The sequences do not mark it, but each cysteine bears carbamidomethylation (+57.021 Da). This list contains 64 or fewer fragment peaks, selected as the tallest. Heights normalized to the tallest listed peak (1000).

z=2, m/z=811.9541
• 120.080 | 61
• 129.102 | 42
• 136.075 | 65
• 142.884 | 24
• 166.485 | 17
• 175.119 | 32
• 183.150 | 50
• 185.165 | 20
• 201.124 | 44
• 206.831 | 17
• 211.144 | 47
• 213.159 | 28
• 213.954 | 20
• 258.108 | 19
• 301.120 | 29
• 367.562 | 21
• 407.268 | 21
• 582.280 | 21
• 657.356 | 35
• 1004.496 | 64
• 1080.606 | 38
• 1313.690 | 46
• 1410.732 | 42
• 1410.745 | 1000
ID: IVPPLVISEEEIER (probable)
PTMs: none
Theoretical neutral mass: 1621.8927 Da
Precursor error: +0.6 ppm
Share of listed intensity explained: 77%
Bond coverage: 5 of 13
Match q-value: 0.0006
Precursor neutral mass: 1621.894 Da
Identified fragments: y12 = 1410.745; y8 = 1004.496; int. PL-CO = 183.150; int. PL = 211.144; y11 = 1313.690; int. IS = 201.124; y11 2+ = 657.356; y1 = 175.119; b2 = 213.159; b4 = 407.268; a2 = 185.165

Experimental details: The sample was prepared from Arabidopsis thaliana. Sample conditions: material: seedlings; time: 14 days; extract: anti-GFP co-immunoprecipitate. The protease used was trypsin. Which instrument? Q Exactive. The software merged each recognised isotope cluster into one peak at charge 1.